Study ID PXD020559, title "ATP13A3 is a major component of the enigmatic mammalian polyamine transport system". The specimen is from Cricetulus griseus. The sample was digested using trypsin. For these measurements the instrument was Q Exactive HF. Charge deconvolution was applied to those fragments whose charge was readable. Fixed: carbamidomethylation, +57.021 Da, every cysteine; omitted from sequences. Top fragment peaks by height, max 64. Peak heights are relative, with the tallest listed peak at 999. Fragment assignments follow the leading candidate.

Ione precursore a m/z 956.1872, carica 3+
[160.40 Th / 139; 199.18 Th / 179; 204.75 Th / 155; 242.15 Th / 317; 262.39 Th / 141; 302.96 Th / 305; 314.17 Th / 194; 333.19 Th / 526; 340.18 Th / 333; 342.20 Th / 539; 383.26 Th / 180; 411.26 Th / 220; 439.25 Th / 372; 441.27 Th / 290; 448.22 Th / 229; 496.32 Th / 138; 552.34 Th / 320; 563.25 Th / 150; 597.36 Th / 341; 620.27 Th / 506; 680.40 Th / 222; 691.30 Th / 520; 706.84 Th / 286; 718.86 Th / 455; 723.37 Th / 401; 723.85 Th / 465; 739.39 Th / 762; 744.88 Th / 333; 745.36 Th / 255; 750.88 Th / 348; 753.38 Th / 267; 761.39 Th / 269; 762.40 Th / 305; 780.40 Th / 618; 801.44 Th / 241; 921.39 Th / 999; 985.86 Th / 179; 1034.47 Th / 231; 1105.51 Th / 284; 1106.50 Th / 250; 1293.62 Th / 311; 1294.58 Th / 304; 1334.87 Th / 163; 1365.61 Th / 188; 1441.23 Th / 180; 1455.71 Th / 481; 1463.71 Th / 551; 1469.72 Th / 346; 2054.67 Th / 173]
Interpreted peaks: 333.19 is y2 +WK, 448.22 is y3 +D, 620.27 is y5 +GD, 691.30 is y6 +A, 921.39 is y8 +TE, 1034.47 is y9 +I, 1105.51 is y10 +A, 342.20 is b3 +LLD, 441.27 is b4 +V, 597.36 is b6 +VG, 199.18 is a2, 314.17 is internal DVV, 340.18 is internal LPE, 439.25 is internal PELV, 552.34 is internal PELVI
Peptide call: LLDVVGLPELVIQLATSAITEAGDDWK
Confidence in the match: probable
Next best: nothing close
Formula: C130H212N30O42
Calculated mass: 2865.5375 Da
Mass error: +0.8 ppm
Share of listed intensity explained: 37%
Backbone bonds with an ion: 10 of 26
Source protein: Nuclear pore complex protein Nup160 (Nup160, A0A8C2MZK6)
Location: 935-961
Order not shown by the fragments: L1-D3, V5-G6, L7-S17, T20-E21, G23-D24, W26-K27